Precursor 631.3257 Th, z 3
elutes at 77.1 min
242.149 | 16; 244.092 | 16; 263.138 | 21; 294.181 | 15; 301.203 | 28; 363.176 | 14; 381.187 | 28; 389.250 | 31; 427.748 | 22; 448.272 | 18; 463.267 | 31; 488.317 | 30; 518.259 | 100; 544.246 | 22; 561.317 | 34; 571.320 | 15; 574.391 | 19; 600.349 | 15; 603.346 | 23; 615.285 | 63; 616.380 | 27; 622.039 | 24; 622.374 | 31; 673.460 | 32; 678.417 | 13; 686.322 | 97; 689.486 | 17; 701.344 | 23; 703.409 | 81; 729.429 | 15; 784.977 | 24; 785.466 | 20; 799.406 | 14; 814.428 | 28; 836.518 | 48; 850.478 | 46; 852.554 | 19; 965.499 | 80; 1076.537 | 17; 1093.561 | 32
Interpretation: (+43.01)-HTVYAALQDFSQVTLR - 99%
Theoretical neutral mass: 1890.9588 Da
Precursor error: -1.9 ppm
Matched intensity: 51%
Cleavages seen: 11 of 15
Organism: Homo sapiens
Observed mass: 1890.955 Da
Order not shown by the fragments: H1-V3, T14-R16
Peaks accounted for:
242.149 | 16 = int(LQ); 244.092 | 16 = int(QD); 263.138 | 21 = int(VY); 294.181 | 15 = ?; 301.203 | 28 = ?; 363.176 | 14 = b3-18; 381.187 | 28 = b3; 389.250 | 31 = y3; 427.748 | 22 = ?; 448.272 | 18 = ?; 463.267 | 31 = ?; 488.317 | 30 = y4; 518.259 | 100 = ?; 544.246 | 22 = b4; 561.317 | 34 = ?; 571.320 | 15 = ?; 574.391 | 19 = ?; 600.349 | 15 = ?; 603.346 | 23 = ?; 615.285 | 63 = b5; 616.380 | 27 = y5; 622.039 | 24 = ?; 622.374 | 31 = ?; 673.460 | 32 = ?; 678.417 | 13 = ?; 686.322 | 97 = b6; 689.486 | 17 = ?; 701.344 | 23 = ?; 703.409 | 81 = y6; 729.429 | 15 = ?; 784.977 | 24 = ?; 785.466 | 20 = ?; 799.406 | 14 = b7; 814.428 | 28 = ?; 836.518 | 48 = ?; 850.478 | 46 = y7; 852.554 | 19 = ?; 965.499 | 80 = y8; 1076.537 | 17 = y9-17; 1093.561 | 32 = y9

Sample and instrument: Biological source: Homo sapiens. Experimental condition: strain: BT-474; material: cultured breast cancer cells; extract: full proteome, hydrophilic strong anion exchange fractionation; fraction: 9. Proteins were subjected to digestion with trypsin. Spectra were acquired by HCD fragmentation.